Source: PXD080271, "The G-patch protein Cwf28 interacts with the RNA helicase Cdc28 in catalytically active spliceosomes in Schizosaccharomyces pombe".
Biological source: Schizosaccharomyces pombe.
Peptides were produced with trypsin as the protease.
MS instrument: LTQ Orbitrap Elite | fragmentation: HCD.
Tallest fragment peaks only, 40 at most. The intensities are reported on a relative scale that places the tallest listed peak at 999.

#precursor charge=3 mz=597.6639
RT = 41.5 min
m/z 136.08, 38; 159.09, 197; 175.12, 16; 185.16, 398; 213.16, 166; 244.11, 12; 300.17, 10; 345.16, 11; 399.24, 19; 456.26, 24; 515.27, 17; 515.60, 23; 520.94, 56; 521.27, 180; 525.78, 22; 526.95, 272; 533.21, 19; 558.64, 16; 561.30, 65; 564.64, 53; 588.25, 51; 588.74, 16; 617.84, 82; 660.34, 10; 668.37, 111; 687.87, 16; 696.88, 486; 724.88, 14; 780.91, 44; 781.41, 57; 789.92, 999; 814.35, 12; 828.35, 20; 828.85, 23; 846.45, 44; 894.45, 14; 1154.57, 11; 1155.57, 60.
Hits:
#1 VIWGTIARPHGNSGAVR 0.99
Elemental formula: C79H127N27O21
Calculated mass: 1789.9700 Da
Precursor mass error: -0.1 ppm
Bonds covered: 10 of 16
From protein: Large ribosomal subunit protein eL33B (rpl35a, Q9USG6)
Position in protein: 67-83
Observed mass: 1789.970 Da
Labelled peaks: 175.12 -> y1, 660.34 -> y7, 894.45 -> y9, 525.78 -> y10²⁺, 561.30 -> y11²⁺, 617.84 -> y12²⁺, 668.37 -> y13²⁺, 696.88 -> y14²⁺, 789.92 -> y15²⁺, 526.95 -> y15³⁺, 846.45 -> y16²⁺, 564.64 -> y16³⁺, 213.16 -> b2, 399.24 -> b3, 456.26 -> b4, 687.87 -> y14-H2O²⁺, 780.91 -> y15-H2O²⁺, 781.41 -> y15-NH3²⁺, 185.16 -> a2, 244.11 -> internal-WG, 300.17 -> internal-IW, 345.16 -> internal-WGT, 159.09 -> imm(W)